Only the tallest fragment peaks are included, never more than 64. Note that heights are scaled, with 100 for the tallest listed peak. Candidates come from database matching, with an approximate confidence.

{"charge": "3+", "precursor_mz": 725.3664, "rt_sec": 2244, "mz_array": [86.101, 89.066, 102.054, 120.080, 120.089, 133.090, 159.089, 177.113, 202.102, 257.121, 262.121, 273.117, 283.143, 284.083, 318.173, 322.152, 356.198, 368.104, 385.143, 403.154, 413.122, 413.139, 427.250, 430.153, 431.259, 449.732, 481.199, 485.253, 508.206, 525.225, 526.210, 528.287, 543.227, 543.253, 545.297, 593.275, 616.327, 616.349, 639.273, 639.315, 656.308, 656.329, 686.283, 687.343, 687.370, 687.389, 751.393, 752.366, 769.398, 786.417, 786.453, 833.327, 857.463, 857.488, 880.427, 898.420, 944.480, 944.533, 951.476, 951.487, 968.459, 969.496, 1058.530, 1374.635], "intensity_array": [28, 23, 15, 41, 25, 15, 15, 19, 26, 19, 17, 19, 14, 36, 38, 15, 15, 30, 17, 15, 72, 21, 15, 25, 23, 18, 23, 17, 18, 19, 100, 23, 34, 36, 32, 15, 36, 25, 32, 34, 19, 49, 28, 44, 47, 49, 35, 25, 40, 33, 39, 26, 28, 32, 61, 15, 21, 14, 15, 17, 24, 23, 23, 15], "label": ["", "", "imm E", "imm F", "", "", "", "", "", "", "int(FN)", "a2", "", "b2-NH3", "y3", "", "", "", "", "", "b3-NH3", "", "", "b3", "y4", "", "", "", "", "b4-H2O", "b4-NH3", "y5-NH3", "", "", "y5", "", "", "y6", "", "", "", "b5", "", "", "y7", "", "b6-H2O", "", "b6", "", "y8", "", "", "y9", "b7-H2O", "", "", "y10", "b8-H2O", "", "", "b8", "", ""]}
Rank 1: QD(+57.02)ELLLEAFNSAVAANIGNK
Probability correct: 0.30
Alternatives: (+57.02)-QDELLLEAFNSAVAANIGNK (confidence 0.30); QDE(+57.02)LLLEAFNSAVAANIGNK (confidence 0.10)
The peaks do not settle the modification site.

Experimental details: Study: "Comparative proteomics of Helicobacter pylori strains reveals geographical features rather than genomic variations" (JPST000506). Experimental condition: organism: Helicobacter pylori. The proteins had been digested by trypsin.